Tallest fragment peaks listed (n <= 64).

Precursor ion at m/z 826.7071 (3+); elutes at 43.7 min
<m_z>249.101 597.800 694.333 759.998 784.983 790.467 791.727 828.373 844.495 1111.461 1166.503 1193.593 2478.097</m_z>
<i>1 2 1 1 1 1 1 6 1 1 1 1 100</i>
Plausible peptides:
1. AENHEFSFEGHPNNTTYDQLK (60%)
Fragment assignments: y12^2 (694.333), b20^2 (1166.503), y10 (1193.593), prec (2478.097)

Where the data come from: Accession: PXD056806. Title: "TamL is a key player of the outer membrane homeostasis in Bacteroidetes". Source species: Flavobacterium johnsoniae. Outer membrane or OMV proteins digested by FASP with trypsin; nanoLC (C18 Aurora 25 cm, 60 min gradient) on timsTOF Pro with DDA-PASEF. Recorded for this sample: medium: CYE medium. The digesting enzyme was trypsin. MS used: timsTOF Pro.